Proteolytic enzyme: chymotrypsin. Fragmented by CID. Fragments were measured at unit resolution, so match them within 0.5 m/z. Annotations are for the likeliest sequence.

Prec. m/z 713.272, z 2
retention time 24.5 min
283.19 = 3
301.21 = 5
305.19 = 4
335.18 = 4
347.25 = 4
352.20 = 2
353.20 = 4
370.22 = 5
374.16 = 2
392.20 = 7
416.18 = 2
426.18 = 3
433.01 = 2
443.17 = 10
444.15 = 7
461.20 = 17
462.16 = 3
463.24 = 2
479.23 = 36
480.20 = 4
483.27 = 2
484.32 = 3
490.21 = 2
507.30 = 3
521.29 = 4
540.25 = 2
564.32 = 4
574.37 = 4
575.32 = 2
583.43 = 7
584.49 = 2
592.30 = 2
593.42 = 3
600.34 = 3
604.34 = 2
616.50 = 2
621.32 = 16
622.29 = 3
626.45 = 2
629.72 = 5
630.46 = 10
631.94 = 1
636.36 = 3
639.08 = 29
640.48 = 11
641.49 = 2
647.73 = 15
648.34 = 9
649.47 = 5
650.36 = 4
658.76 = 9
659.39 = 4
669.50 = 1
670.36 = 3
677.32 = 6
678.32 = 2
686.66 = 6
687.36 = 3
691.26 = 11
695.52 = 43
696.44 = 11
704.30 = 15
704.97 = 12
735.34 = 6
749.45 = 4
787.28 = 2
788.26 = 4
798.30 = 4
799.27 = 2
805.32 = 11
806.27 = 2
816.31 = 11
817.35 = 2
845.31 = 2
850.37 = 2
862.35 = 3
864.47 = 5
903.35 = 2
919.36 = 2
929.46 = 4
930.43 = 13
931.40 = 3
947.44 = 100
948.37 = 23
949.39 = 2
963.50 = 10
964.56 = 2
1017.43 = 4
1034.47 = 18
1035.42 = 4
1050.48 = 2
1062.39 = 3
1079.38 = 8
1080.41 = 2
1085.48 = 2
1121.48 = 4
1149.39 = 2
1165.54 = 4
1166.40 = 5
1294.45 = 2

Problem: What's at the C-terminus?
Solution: That is leucine or isoleucine (L/I).

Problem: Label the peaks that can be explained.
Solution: b3+ (305.19), y3+ (347.25), b4-H2O+ (374.16), b4+ (392.20), b5-H2O+ (461.20), b5-H2O+ isotope (462.16), b5+ (479.23), b5+ isotope (480.20), y4-NH3+ (490.21), y4+ (507.30), y5+ (564.32), y6+ (621.32), y6+ isotope (622.29), b7+ (691.26), precursor-H2O++ (704.30), y7+ (735.34), b8-H2O+ (787.28), b8-NH3+ (788.26), b8+ (805.32), b8+ isotope (806.27), b9+ (862.35), b10+ (919.36), y9-H2O+ (929.46), y9-NH3+ (930.43), y9-NH3+ isotope (931.40), y9+ (947.44), y9+ isotope (948.37), y10-NH3+ (1017.43), y10+ (1034.47), y10+ isotope (1035.42), b11-NH3+ (1062.39), b11+ (1079.38), b11+ isotope (1080.41), y11+ (1121.48), b12+ (1166.40), b13+ (1294.45)

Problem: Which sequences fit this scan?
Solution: SGC[+57.0215]SSPDNGGC[+57.0215]SQL
Estimated probability: 0.99
Next best: none close

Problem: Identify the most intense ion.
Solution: m/z 947.44 is y9+: the last 9 residues (PDNGGCSQL), charge 1+.

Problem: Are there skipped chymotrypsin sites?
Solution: No site was missed.